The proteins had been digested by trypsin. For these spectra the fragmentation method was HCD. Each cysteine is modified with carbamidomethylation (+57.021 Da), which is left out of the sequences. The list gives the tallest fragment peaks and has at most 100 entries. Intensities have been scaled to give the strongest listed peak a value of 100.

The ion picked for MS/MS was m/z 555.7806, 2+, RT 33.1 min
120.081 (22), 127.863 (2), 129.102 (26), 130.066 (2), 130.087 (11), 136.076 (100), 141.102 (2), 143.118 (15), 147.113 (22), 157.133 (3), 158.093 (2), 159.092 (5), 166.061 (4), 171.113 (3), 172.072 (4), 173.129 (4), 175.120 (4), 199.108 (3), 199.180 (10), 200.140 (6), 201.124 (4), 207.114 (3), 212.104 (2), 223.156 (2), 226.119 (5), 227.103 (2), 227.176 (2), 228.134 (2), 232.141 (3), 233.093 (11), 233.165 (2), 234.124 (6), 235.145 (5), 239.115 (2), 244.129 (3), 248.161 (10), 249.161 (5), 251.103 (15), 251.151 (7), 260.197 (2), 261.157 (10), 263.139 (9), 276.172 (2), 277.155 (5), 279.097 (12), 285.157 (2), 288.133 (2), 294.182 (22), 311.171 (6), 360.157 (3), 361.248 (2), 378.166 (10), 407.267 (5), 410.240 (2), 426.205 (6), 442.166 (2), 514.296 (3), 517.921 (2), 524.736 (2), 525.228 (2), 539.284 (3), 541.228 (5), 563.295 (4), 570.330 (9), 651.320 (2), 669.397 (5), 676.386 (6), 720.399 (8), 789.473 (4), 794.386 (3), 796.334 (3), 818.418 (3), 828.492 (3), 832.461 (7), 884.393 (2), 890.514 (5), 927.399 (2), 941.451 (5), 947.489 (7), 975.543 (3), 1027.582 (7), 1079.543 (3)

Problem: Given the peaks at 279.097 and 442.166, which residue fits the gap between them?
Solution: Taking the difference yields 163.069, in agreement with tyrosine (Y), residue mass 163.063.

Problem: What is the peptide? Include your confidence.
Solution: YDYVYIFK, 0.99

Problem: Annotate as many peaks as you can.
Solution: 147.113 y1 | 294.182 y2 | 407.267 y3 | 570.330 y4 | 669.397 y5 | 832.461 y6 | 947.489 y7 | 279.097 b2 | 442.166 b3 | 541.228 b4 | 129.102 y1-H2O | 130.087 y1-NH3 | 276.172 y2-H2O | 277.155 y2-NH3 | 251.103 a2 | 235.145 internal YV-CO | 263.139 internal YV | 378.166 internal DYV | 426.205 internal YVY | 539.284 internal YVYI | 120.081 F immonium | 136.076 Y immonium
Likely co-fragmented peptide: GGIGNIQHTLISDITK, 3+, precursor 556.31. Ions: 228.134 b3 | 248.161 y2 | 285.157 b4 | 361.248 y3 | 676.386 y6 | 789.473 y7 | 1027.582 y9